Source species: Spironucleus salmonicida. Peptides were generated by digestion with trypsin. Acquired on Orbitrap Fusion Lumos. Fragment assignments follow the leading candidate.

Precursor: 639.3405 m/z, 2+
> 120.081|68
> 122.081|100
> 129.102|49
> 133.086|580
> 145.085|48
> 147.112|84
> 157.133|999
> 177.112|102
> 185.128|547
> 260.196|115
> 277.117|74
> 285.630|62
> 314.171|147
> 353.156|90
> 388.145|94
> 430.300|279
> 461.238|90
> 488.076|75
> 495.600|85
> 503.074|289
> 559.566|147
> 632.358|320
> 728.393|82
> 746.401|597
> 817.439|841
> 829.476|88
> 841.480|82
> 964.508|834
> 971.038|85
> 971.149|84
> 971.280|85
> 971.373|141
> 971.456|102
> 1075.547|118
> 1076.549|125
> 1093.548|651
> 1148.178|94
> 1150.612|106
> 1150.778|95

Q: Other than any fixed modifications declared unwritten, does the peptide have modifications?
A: Modifications to report: none.

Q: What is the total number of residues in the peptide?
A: A total of 12 residues.

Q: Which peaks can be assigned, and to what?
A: y1+ 147.112; y2+ 260.196; y4+ 430.300; y6+ 632.358; y7+ 746.401; y8+ 817.439; y9+ 964.508; y10+ 1093.548; b2+ 185.128; b3+ 314.171; b4+ 461.238; y1-H2O+ 129.102; y7-H2O+ 728.393; y10-H2O+ 1075.547; a2+ 157.133; internal-EF 277.117; internal-ANSD 388.145; imm(F) 120.081; y10-H2O+ iso1 1076.549

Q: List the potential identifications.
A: AIEFANSDAVLK
Confidence: 99%

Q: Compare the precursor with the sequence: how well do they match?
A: Referenced to the computed m/z of 639.3404, the error is +0.1 ppm.

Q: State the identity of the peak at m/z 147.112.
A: The signal at m/z 147.112 corresponds to y1+, namely the last residue (K), charge 1+.

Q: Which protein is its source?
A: Ankyrin repeat-containing protein (SS50377_26892, V6M2D8), residues 572 to 583.

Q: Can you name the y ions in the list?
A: y1, y2, y4, y6, y7, y8, y9 and y10.